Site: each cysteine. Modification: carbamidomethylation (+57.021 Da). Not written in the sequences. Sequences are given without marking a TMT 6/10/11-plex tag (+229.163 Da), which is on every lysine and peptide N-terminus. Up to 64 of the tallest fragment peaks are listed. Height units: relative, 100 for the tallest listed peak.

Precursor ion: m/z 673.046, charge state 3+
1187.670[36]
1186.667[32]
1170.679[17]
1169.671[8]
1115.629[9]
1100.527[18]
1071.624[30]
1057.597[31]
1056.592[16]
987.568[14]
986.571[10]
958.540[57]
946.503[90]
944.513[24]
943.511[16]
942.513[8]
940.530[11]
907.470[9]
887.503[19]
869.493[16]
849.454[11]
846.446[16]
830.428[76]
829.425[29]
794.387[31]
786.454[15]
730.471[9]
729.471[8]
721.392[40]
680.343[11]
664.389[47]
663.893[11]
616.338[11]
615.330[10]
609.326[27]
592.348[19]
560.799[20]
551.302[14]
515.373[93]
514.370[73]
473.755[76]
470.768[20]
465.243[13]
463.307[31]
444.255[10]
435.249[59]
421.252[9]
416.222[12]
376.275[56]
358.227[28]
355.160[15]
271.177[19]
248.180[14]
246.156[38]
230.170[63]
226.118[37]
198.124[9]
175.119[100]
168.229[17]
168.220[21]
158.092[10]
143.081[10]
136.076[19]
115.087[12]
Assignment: LESGGLTAIPQEESK - almost certain, 99%
Molecular formula: C82[13C]8H151N19[15N]2O30
Matched intensity: 35%
Bond coverage: 9 of 14
Protein: Methionyl-tRNA formyltransferase (fmt, A0A6P1ZLD5)
Protein positions: 179-193
Peak assignments:
230.17	intact tag
355.16	int PQE
376.28	y1
416.22	y5-H2O 2+
463.31	y2
465.24	y6-NH3 2+
473.76	y6 2+
592.35	y3
721.39	y4
786.45	b6
829.43	y14-NH3 2+
849.45	y5
869.49	b7-H2O
887.50	b7
940.53	b8-H2O
946.50	y6
958.54	b8
1071.62	b9

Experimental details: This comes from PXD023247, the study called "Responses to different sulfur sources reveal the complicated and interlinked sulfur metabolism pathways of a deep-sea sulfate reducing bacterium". The sample is from Oceanidesulfovibrio marinus. Recorded for this sample: run type: fraction series; strain: CS1; material: cells. Protease: trypsin. Run on Q Exactive Plus, fragmented with HCD.